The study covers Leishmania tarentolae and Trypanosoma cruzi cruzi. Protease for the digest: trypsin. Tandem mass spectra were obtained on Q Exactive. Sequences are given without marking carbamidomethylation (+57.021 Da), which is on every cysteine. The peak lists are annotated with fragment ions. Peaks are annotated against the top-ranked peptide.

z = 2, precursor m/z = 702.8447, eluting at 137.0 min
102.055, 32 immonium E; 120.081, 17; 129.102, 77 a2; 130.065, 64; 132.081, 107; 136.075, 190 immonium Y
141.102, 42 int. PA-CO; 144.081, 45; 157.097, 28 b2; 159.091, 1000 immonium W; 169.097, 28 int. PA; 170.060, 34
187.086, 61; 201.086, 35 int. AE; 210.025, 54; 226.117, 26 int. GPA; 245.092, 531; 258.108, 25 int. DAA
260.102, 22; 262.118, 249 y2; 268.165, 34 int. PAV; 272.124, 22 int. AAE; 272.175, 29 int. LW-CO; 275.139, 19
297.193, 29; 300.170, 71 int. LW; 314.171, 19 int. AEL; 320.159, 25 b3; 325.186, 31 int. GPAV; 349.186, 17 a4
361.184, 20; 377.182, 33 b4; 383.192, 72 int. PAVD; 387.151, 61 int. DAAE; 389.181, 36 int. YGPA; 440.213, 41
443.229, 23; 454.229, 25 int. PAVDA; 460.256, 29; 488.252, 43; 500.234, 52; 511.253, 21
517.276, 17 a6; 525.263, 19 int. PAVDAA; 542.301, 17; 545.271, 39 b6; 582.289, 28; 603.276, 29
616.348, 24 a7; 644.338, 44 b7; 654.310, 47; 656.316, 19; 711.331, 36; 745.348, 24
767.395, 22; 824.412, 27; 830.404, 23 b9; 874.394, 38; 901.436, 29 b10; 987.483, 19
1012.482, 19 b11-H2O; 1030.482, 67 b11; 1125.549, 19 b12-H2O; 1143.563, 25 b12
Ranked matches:
* GVYGPAVDAAELWG, probability 0.99
Molecular formula: C65H93N15O20 | Calculated monoisotopic mass: 1403.6721 Da | Precursor mass error: +1.9 ppm | Intensity explained: 62% | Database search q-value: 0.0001 | Observed mass: 1403.675 Da | Residues the ladder does not order: G1-V2, P5-A6, D8-A9, W13-G14